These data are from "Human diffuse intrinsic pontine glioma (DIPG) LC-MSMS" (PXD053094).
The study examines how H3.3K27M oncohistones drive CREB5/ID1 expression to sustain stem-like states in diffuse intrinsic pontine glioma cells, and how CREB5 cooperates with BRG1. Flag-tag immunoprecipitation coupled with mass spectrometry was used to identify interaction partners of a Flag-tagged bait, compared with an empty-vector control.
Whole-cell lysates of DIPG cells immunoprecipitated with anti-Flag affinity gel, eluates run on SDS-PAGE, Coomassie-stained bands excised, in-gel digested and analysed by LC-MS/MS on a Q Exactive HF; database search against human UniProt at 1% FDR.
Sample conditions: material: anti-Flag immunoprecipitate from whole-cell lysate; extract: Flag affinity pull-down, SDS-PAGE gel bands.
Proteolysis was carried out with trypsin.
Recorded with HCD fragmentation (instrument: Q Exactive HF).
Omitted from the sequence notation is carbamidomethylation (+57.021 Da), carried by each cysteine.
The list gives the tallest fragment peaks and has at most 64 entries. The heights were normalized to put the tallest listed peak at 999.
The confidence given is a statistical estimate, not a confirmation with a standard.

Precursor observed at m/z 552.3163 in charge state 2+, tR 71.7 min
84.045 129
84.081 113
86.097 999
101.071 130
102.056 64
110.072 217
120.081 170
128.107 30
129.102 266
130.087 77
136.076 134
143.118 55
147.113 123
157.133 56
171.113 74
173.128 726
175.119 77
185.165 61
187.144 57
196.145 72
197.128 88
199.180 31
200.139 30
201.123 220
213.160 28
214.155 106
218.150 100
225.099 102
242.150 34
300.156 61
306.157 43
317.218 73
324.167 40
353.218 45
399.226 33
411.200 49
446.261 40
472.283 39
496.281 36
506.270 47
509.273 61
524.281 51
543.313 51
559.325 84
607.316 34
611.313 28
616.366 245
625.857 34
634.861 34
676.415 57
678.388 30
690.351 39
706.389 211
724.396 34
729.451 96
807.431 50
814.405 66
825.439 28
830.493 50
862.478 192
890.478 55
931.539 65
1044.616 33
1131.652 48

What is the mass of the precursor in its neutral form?
That works out to 1102.618 Da: (m/z − 1.00728) × 2.

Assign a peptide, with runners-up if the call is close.
QIGVFSPSLR
Confidence: very high
Also possible: none

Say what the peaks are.
175.119: y1
472.283: y4
559.325: y5
706.389: y6
862.478: y8
242.150: b2
101.071: a1
214.155: a2
543.313: parent-H2O²⁺
84.045: imm(Q-NH3)
86.097: imm(L/I)
120.081: imm(F)

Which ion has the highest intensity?
The identity of the m/z 86.097 peak is imm(L/I): the immonium ion of leucine or isoleucine.

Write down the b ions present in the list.
b2.